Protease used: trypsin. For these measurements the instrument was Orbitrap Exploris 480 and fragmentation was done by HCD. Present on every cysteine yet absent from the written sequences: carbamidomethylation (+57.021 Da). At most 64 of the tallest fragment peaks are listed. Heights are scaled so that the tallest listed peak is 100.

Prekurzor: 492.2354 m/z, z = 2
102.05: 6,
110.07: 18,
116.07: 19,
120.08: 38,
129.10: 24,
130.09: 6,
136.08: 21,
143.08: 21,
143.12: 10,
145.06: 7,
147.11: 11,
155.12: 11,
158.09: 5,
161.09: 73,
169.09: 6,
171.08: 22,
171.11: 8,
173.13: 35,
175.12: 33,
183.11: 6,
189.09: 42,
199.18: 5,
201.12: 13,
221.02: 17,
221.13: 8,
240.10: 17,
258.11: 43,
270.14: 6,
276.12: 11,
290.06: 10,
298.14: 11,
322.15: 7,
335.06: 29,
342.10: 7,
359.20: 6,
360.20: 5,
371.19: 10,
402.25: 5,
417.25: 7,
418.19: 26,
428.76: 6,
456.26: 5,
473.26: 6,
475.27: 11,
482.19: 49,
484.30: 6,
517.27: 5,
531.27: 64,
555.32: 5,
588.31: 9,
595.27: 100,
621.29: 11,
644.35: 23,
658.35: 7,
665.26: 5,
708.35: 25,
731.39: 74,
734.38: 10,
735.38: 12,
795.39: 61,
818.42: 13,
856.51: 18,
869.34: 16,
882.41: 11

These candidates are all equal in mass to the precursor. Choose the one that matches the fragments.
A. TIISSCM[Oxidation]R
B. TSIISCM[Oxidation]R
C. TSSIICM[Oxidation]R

C

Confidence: 0.99
Fragment annotation:
y1-17: 158.09
a2: 161.09
b2-18: 171.08
int(SI-28): 173.13
y1: 175.12
int(SI-18): 183.11
b2: 189.09
int(SI): 201.12
b3-18: 258.11
b3: 276.12
y4^2: 298.14
y2: 322.15
b4-18: 371.19
y3-64: 418.19
y3: 482.19
y4-64: 531.27
y4: 595.27
y5-64: 644.35
y5: 708.35
y6-64: 731.39
y6: 795.39
y7-64: 818.42
y7: 882.41